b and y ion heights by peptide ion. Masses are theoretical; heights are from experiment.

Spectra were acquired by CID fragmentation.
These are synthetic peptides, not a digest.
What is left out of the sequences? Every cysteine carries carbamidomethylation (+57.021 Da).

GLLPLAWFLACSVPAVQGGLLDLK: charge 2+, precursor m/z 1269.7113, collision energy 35
375.224:1% (y3)
381.250:2% (b4)
488.308:2% (y4)
494.334:2% (b5)
565.371:4% (b6)
601.392:2% (y5)
605.364:1% (y12^2+)
658.413:1% (y6)
715.435:4% (y7)
728.895:4% (y14^2+)
751.450:4% (b7)
764.414:2% (y15^2+)
843.493:9% (y8)
894.490:2% (y17^2+)
898.519:5% (b8)
942.562:4% (y9)
987.529:1% (y18^2+)
1011.603:4% (b9)
1013.599:2% (y10)
1023.048:2% (y19^2+)
1079.590:1% (y20^2+)
1082.640:11% (b10)
1110.652:100% (y11)
1128.116:7% (y21^2+)
1184.658:11% (y22^2+)
1209.720:12% (y12)
1241.201:3% (y23^2+)
1242.670:9% (b11)
1296.752:14% (y13)
1329.702:7% (b12)
1428.771:21% (b13)
1456.783:12% (y14)
1525.824:1% (b14)
1527.820:14% (y15)
1596.861:2% (b15)
1640.904:8% (y16)
1695.929:5% (b16)
1787.972:5% (y17)
1823.988:3% (b17)
1881.009:1% (b18)
1938.031:1% (b19)
1974.052:4% (y18)

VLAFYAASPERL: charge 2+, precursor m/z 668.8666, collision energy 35
213.160:8% (b2)
284.197:11% (b3)
288.203:5% (y2)
336.687:1% (y6^2+)
417.246:2% (y3)
431.265:10% (b4)
514.298:97% (y4)
527.272:2% (y9^2+)
562.790:5% (y10^2+)
594.329:34% (b5)
601.330:100% (y5)
603.319:91% (b11^2+)
619.332:2% (y11^2+)
672.367:2% (y6)
736.403:55% (b7)
743.405:61% (y7)
823.435:27% (b8)
906.468:53% (y8)
920.488:1% (b9)
1049.530:4% (b10)
1053.536:19% (y9)
1124.573:26% (y10)
1205.631:1% (b11)
1237.658:1% (y11)

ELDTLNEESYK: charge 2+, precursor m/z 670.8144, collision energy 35
243.134:3% (b2)
310.176:5% (y2)
328.150:1% (y5^2+)
358.161:2% (b3)
385.172:1% (y6^2+)
397.208:19% (y3)
459.209:3% (b4)
492.238:6% (y8^2+)
526.251:24% (y4)
549.751:10% (y9^2+)
572.293:8% (b5)
606.293:2% (y10^2+)
655.293:26% (y5)
686.336:2% (b6)
769.336:100% (y6)
815.378:2% (b7)
882.420:33% (y7)
944.421:2% (b8)
983.468:15% (y8)
1031.453:1% (b9)
1098.495:21% (y9)
1194.516:1% (b10)
1211.579:1% (y10)

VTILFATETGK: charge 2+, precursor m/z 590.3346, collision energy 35
201.123:6% (b2)
204.134:3% (y2)
268.140:1% (y5^2+)
305.182:7% (y3)
314.207:10% (b3)
377.193:1% (y7^2+)
427.292:26% (b4)
433.735:1% (y8^2+)
434.225:15% (y4)
490.277:1% (y9^2+)
535.272:23% (y5)
540.800:2% (y10^2+)
574.360:15% (b5)
606.309:43% (y6)
645.397:10% (b6)
746.445:6% (b7)
753.378:100% (y7)
866.462:44% (y8)
875.487:5% (b8)
976.535:4% (b9)
979.546:38% (y9)
1033.556:1% (b10)
1080.594:3% (y10)

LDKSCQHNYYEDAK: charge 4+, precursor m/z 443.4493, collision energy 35
147.113:10% (y1)
167.092:3% (y3^2+)
179.110:1% (b3^2+)
218.150:94% (y2)
229.118:22% (b2)
231.613:3% (y4^2+)
290.469:2% (b7^3+)
313.145:4% (y5^2+)
328.484:15% (b8^3+)
333.177:20% (y3)
347.154:4% (y8^3+)
382.838:22% (b9^3+)
435.200:23% (b7^2+)
437.193:21% (b10^3+)
443.184:1% (y10^3+)
462.219:44% (y4)
472.195:3% (y11^3+)
480.207:18% (b11^3+)
492.222:28% (b8^2+)
514.893:25% (y12^3+)
518.549:95% (b12^3+)
542.228:17% (b13^3+)
573.753:100% (b9^2+)
584.257:2% (y9^2+)
604.276:2% (b5)
625.283:41% (y5)
655.285:87% (b10^2+)
707.788:3% (y11^2+)
719.806:33% (b11^2+)
732.334:2% (b6)
771.836:1% (y12^2+)
777.320:6% (b12^2+)
788.346:4% (y6)
829.349:1% (y13^2+)
869.393:1% (b7)
902.389:1% (y7)
983.436:1% (b8)
1039.448:1% (y8)
1146.500:1% (b9)

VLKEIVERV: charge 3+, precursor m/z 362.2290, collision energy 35
118.086:1% (y1)
137.597:1% (y2^2+)
171.131:1% (b3^2+)
202.119:1% (y3^2+)
213.160:9% (b2)
251.653:1% (y4^2+)
274.187:3% (y2)
308.195:1% (y5^2+)
341.729:6% (b6^2+)
372.716:1% (y6^2+)
403.230:48% (y3)
406.250:1% (b7^2+)
436.764:92% (y7^2+)
470.297:3% (b4)
484.300:9% (b8^2+)
493.306:100% (y8^2+)
502.298:17% (y4)
583.381:13% (b5)
615.382:2% (y5)
682.450:1% (b6)
744.425:4% (y6)
872.520:1% (y7)

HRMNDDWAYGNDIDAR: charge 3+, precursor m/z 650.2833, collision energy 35
181.095:1% (y3^2+)
213.108:1% (b3^2+)
246.156:21% (y2)
270.129:3% (b4^2+)
294.167:5% (b2)
295.151:8% (y5^2+)
327.642:5% (b5^2+)
352.172:2% (y6^2+)
361.183:10% (y3)
385.156:20% (b6^2+)
425.208:8% (b3)
462.215:18% (y8^2+)
474.267:18% (y4)
497.733:6% (y9^2+)
513.714:100% (b8^2+)
539.251:3% (b4)
589.294:15% (y5)
595.246:44% (b9^2+)
623.757:37% (b10^2+)
654.278:3% (b5)
680.778:8% (b11^2+)
703.337:17% (y6)
738.292:18% (b12^2+)
760.358:65% (y7)
769.305:10% (b6)
794.833:8% (b13^2+)
828.341:3% (y14^2+)
852.347:51% (b14^2+)
887.866:9% (b15^2+)
906.392:5% (y15^2+)
923.422:34% (y8)
955.384:13% (b7)
994.459:7% (y9)
1026.421:22% (b8)
1180.538:3% (y10)
1189.484:2% (b9)
1246.506:1% (b10)
1295.565:1% (y11)
1588.660:1% (b13)

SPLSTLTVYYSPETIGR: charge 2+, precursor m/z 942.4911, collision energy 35
298.176:2% (b3)
345.224:1% (y3)
385.208:1% (b4)
446.272:3% (y4)
486.256:1% (b5)
543.267:1% (y9^2+)
575.315:1% (y5)
592.801:1% (y10^2+)
599.340:6% (b6)
643.325:1% (y11^2+)
672.367:37% (y6)
700.388:5% (b7)
750.391:1% (y13^2+)
759.400:55% (y7)
793.907:1% (y14^2+)
799.456:10% (b8)
850.449:2% (y15^2+)
898.975:1% (y16^2+)
922.463:42% (y8)
962.519:5% (b9)
1085.526:100% (y9)
1125.583:11% (b10)
1184.595:22% (y10)
1212.615:9% (b11)
1285.642:33% (y11)
1309.667:1% (b12)
1398.726:6% (y12)
1438.710:1% (b13)
1499.774:3% (y13)
1539.758:1% (b14)
1586.806:2% (y14)
1652.842:3% (b15)
1699.890:1% (y15)
1709.863:1% (b16)

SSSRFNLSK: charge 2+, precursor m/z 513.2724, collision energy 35
147.113:7% (y1)
175.071:5% (b2)
231.140:1% (y4^2+)
234.145:42% (y2)
262.103:1% (b3)
283.140:1% (b5^2+)
304.674:1% (y5^2+)
340.162:2% (b6^2+)
347.229:14% (y3)
382.724:19% (y6^2+)
396.704:10% (b7^2+)
418.204:24% (b4)
426.240:21% (y7^2+)
440.220:14% (b8^2+)
461.272:15% (y4)
469.756:9% (y8^2+)
565.273:8% (b5)
608.340:11% (y5)
679.316:33% (b6)
764.441:32% (y6)
792.400:100% (b7)
851.473:9% (y7)
879.432:97% (b8)
938.505:1% (y8)

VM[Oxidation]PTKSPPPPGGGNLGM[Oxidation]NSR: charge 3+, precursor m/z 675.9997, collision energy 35
247.111:7% (b2)
262.118:1% (y4^2+)
262.151:1% (y2)
290.629:1% (y5^2+)
344.164:1% (b3)
347.171:1% (y6^2+)
376.194:1% (y3)
379.199:1% (b7^2+)
404.193:1% (y7^2+)
427.726:1% (b8^2+)
445.212:1% (b4)
461.214:1% (y9^2+)
476.252:5% (b9^2+)
489.725:1% (y10^2+)
523.229:1% (y4)
524.778:2% (b10^2+)
538.251:1% (y11^2+)
553.289:1% (b11^2+)
573.307:1% (b5)
580.251:7% (y5)
586.777:4% (y12^2+)
610.311:1% (b13^2+)
635.304:3% (y13^2+)
660.339:2% (b6)
667.332:2% (b14^2+)
683.830:1% (y14^2+)
693.335:1% (y6)
723.874:6% (b15^2+)
727.346:2% (y15^2+)
752.385:1% (b16^2+)
757.391:1% (b7)
791.394:1% (y16^2+)
807.378:1% (y7)
841.918:1% (y17^2+)
854.444:1% (b8)
864.399:1% (y8)
882.924:5% (b18^2+)
890.444:100% (y18^2+)
921.421:1% (y9)
926.440:1% (b19^2+)
951.497:1% (b9)
978.442:2% (y10)
1048.550:1% (b10)
1075.495:7% (y11)
1105.571:1% (b11)
1162.593:1% (b12)
1172.548:1% (y12)
1219.614:1% (b13)
1269.600:1% (y13)
1333.657:1% (b14)
1366.653:1% (y14)
1453.685:1% (y15)

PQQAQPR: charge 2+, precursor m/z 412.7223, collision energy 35
175.119:1% (y1)
226.119:46% (b2)
272.172:30% (y2)
354.177:17% (b3)
400.230:18% (y3)
425.214:5% (b4)
471.267:33% (y4)
553.273:14% (b5)
599.326:100% (y5)
727.385:7% (y6)